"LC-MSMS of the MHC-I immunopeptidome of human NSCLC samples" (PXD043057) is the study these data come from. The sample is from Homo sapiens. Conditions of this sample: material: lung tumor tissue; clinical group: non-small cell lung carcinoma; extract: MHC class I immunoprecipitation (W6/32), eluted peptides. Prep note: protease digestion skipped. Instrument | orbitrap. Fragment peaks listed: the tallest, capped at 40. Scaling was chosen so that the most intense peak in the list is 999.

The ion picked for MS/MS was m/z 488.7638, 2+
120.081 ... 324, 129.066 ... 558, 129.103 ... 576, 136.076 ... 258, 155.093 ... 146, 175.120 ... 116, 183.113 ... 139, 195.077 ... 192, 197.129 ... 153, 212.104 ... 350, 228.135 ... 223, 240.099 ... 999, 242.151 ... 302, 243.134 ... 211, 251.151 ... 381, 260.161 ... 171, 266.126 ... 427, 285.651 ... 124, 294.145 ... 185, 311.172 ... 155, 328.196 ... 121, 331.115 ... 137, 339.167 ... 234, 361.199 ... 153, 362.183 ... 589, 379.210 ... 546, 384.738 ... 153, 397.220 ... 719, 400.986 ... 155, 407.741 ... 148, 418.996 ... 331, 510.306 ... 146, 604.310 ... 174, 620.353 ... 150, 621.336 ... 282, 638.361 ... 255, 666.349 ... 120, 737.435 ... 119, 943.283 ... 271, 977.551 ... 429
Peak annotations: 260.161: y2 +QI, 397.220: y3 +H, 510.306: y4 +I, 638.361: y5 +Q, 737.435: y6 +V, 240.099: b2 +(pyro)-QQ, 339.167: b3 +V, 242.151: y2-H2O, 243.134: y2-NH3, 379.210: y3-H2O, 621.336: y5-NH3, 212.104: a2, 311.172: a3
Top candidate: (pyro)-QQVQIHQI
ID confidence: high, 99%
Not ruled out: none
Bond coverage: 5 of 7
Source protein: Protein BANP (BANP, Q8N9N5)